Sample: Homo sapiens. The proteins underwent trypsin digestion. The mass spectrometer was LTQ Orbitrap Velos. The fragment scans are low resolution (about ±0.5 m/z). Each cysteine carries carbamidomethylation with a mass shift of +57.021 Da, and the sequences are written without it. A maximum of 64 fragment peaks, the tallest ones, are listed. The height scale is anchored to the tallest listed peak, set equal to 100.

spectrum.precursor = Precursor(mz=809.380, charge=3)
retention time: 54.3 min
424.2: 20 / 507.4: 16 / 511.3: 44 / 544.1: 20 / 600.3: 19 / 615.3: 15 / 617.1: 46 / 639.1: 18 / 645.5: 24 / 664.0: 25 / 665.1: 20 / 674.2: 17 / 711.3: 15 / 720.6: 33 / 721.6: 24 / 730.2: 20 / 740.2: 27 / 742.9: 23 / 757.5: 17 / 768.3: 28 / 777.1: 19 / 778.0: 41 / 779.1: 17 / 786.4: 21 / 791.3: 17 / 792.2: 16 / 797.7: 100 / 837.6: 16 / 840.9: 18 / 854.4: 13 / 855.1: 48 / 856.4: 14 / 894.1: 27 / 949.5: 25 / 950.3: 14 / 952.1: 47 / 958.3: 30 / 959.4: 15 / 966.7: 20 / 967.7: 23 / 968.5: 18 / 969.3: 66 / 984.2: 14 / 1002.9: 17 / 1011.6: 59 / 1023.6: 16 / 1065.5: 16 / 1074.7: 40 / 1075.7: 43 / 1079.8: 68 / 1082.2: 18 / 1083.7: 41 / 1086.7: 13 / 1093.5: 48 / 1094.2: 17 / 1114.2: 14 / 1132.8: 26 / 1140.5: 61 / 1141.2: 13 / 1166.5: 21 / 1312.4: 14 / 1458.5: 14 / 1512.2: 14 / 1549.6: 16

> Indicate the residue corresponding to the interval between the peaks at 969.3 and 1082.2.
Measured gap 112.9 versus residue mass 113.1: a match to leucine or isoleucine (L/I).

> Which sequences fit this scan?
#1 LYKYGDINFDDLNSEQSYNK, 0.99

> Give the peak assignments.
424.2 y3+ | 511.3 y4+ | 615.3 b10++ | 639.1 y5+ | 720.6 b12-H2O++ | 730.2 y12++ | 740.2 b6+ | 768.3 y6+ | 786.4 b13++ | 855.1 y7+ | 949.5 b16-H2O++ or b8-H2O+ | 958.3 b16++ | 969.3 y8+ | 1011.6 y17++ | 1075.7 y18++ | 1082.2 y9+ | 1083.7 b18++ | 1140.5 b19++ | 1312.4 y11+

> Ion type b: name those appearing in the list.
b6, b10, b13, b16, b18 and b19.

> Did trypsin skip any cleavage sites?
No cut occurred after K3, so the count is 1.

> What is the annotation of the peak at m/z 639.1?
Identity of m/z 639.1: y5+ - the last 5 residues (QSYNK), charge 1+.

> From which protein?
Retinol dehydrogenase 14 (RDH14, Q9HBH5), residues 194 to 213.